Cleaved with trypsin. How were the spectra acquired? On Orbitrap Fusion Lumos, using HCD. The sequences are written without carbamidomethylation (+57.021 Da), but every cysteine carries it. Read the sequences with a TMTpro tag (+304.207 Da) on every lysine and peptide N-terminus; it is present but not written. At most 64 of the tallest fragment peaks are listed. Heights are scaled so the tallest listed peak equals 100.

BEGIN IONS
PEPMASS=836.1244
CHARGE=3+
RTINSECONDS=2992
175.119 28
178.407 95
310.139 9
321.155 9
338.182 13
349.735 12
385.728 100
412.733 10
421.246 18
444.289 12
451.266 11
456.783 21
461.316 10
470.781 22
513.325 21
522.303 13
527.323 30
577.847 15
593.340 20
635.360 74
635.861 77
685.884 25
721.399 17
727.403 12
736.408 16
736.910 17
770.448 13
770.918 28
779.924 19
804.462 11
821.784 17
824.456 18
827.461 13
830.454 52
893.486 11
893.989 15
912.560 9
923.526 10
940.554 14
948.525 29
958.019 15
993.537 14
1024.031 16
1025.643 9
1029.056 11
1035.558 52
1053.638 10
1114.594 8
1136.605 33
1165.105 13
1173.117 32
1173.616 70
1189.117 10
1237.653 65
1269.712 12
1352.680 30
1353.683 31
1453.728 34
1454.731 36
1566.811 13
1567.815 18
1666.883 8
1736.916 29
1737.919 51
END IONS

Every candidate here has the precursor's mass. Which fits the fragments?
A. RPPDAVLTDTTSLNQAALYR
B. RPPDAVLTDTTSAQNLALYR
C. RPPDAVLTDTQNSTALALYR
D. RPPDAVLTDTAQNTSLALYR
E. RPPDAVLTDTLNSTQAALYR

RPPDAVLTDTTSLNQAALYR, candidate A. Matched b and y ions: 29 for A, 26 for B, 22 for C, 23 for D and 25 for E.

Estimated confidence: almost certain
Peak assignments:
m/z 175.12: y1
m/z 338.18: y2
m/z 451.27: y3
m/z 522.30: y4
m/z 593.34: y5
m/z 721.40: y6
m/z 948.53: y8
m/z 1035.56: y9
m/z 1136.61: y10
m/z 1237.65: y11
m/z 1352.68: y12
m/z 1453.73: y13
m/z 1566.81: y14
m/z 1736.92: y16
m/z 461.32: b1
m/z 770.45: b4
m/z 385.73: b4++
m/z 421.25: b5++
m/z 940.55: b6
m/z 470.78: b6++
m/z 1053.64: b7
m/z 527.32: b7++
m/z 577.85: b8++
m/z 1269.71: b9
m/z 635.36: b9++
m/z 685.88: b10++
m/z 736.41: b11++
m/z 779.92: b12++
m/z 893.49: b14++
m/z 321.16: y2-NH3
m/z 824.46: b5-NH3
m/z 412.73: b5-NH3++
m/z 923.53: b6-NH3
m/z 727.40: b11-H2O++
m/z 770.92: b12-H2O++
m/z 827.46: b13-H2O++
m/z 912.56: a6
m/z 1025.64: a7
m/z 830.45: parent-NH3+++
m/z 310.14: internal-PPD
m/z 635.86: b9++ isotope
m/z 736.91: b11++ isotope
m/z 893.99: b14++ isotope
m/z 1353.68: y12 isotope
m/z 1454.73: y13 isotope
m/z 1567.82: y14 isotope
m/z 1737.92: y16 isotope